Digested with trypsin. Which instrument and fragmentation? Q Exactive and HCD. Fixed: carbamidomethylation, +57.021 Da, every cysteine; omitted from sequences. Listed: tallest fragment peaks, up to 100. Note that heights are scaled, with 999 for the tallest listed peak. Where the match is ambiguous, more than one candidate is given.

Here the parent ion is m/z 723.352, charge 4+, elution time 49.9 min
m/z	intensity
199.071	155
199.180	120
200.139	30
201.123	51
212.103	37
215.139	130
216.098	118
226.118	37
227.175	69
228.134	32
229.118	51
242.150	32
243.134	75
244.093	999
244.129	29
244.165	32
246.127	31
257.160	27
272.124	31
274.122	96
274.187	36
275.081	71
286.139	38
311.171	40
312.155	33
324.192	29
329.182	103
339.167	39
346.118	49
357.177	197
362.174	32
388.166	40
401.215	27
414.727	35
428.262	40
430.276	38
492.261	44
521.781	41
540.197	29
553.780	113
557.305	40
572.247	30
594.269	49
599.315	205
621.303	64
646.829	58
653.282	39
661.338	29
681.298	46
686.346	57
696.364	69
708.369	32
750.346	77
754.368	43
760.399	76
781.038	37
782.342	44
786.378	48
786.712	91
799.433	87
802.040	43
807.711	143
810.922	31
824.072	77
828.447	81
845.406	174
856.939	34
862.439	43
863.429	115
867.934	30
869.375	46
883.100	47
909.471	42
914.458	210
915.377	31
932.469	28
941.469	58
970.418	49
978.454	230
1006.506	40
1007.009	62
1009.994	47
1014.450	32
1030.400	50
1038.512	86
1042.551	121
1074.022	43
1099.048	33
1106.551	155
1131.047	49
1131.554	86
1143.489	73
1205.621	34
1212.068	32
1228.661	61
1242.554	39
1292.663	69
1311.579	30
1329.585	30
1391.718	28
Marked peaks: [(199.180, "internal-IL-CO"), (201.123, "internal-VE-CO"), (215.139, "internal-LE-CO"), (216.098, "a3"), (227.175, "internal-IL"), (229.118, "internal-VE"), (242.150, "internal-GAI"), (243.134, "internal-LE"), (244.093, "b3"), (244.129, "internal-KD"), (246.127, "internal-LC-CO"), (257.160, "y2-NH3"), (274.122, "internal-LC"), (274.187, "y2"), (275.081, "internal-CN"), (329.182, "a4"), (339.167, "b4-H2O"), (346.118, "internal-CNA"), (357.177, "b4"), (362.174, "internal-FDV"), (388.166, "internal-LCN"), (428.262, "y4-CH4SO"), (492.261, "y4"), (521.781, "y9-CH4SO^2+"), (553.780, "y9^2+"), (557.305, "y5-CH4SO"), (621.303, "y5"), (646.829, "y11^2+"), (686.346, "y6-CH4SO"), (696.364, "y12^2+"), (750.346, "y6"), (754.368, "y20^3+"), (799.433, "y7-CH4SO"), (807.711, "y21^3+"), (845.406, "y22^3+"), (863.429, "y7"), (867.934, "y15^2+"), (883.100, "y23^3+"), (909.471, "y16-CH4SO^2+"), (914.458, "y8-CH4SO"), (932.469, "y16-H2O^2+"), (941.469, "y16^2+"), (978.454, "y8"), (1006.506, "y18-CH4SO^2+"), (1007.009, "y18-CH4SO^2+ isotope"), (1009.994, "y17^2+"), (1038.512, "y18^2+"), (1042.551, "y9-CH4SO"), (1074.022, "y19^2+"), (1099.048, "y20-CH4SO^2+"), (1106.551, "y9"), (1131.047, "y20^2+"), (1131.554, "y20^2+ isotope"), (1205.621, "y10"), (1228.661, "y11-CH4SO"), (1292.663, "y11"), (1391.718, "y12")]
Suggested sequence: DGAILCNAGHFDVEVSVKDLEEM[Oxidation]AVR, 0.99
Modified residues: oxidation on M23
Calculated mass: 2889.3637 Da
Backbone bonds with an ion: 19 of 25
From protein: Adenosylhomocysteinase (ahcY, A3DEQ3)
Taxon: Acetivibrio thermocellus
Neutral mass: 2889.379 Da